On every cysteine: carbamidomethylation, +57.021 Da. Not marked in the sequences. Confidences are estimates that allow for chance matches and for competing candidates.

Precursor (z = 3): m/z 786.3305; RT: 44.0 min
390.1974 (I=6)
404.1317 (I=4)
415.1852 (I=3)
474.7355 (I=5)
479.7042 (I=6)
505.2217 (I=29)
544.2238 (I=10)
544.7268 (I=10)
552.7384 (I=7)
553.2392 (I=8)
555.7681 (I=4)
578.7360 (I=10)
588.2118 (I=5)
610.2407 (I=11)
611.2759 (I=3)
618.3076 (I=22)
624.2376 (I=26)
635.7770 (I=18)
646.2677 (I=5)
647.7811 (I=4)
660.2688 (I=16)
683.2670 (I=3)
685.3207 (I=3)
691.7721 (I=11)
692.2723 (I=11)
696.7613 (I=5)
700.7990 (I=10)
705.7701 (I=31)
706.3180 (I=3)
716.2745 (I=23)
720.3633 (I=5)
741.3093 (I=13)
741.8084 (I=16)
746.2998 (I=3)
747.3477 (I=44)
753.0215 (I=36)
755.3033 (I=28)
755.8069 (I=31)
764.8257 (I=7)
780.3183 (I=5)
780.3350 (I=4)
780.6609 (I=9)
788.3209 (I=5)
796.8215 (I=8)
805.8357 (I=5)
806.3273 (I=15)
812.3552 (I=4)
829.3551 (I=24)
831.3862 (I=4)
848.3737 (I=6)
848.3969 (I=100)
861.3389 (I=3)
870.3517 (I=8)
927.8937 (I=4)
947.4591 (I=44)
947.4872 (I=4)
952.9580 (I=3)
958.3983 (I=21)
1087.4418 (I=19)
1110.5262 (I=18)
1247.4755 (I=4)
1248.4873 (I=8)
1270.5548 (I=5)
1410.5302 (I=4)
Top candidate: VHS[Phospho]PSGALEECYVTEIDQDK 95%
PTMs: phosphorylation on S3 | Elemental formula: C96H150N25O40PS | Matched intensity: 73% | Source protein: Filamin-A (FLNA, P21333) | Location: 2368-2387 | Species: Homo sapiens | Observed mass: 2355.970 Da | Stretches of unproven order: V1-S3, P4-S5, G6-A7, Q18-K20
Annotation: 390.1974: y3; 404.1317: b3; 415.1852: b8++; 479.7042: b9++; 505.2217: y4; 544.2238: b10++; 544.7268: b10++ 13C; 555.7681: y9++; 588.2118: b5; 618.3076: y5; 624.2376: b11++; 635.7770: y10++; 696.7613: b12-H2O++; 705.7701: b12++; 706.3180: b13-H3PO4++; 716.2745: b7; 746.2998: b13-H2O++; 747.3477: y6; 755.3033: b13++; 755.8069: b13++ 13C; 764.8257: y12++; 780.3350: prec-H2O+++; 780.6609: prec-NH3+++; 796.8215: b14-H2O++; 805.8357: b14++; 812.3552: y13-H2O++; 829.3551: b8; 848.3737: y14-NH3++; 848.3969: y7; 861.3389: b15-H2O++; 870.3517: b15++; 947.4591: y8; 958.3983: b9; 1087.4418: b10; 1110.5262: y9; 1247.4755: b11; 1270.5548: y10; 1410.5302: b12

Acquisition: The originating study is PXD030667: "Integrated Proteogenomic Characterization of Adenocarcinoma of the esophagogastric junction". Sample source (organism): Homo sapiens. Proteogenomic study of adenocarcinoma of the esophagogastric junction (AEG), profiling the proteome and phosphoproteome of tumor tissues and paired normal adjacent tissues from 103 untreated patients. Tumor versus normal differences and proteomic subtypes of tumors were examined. Digestion of the proteins employed trypsin. Which instrument? autoflex.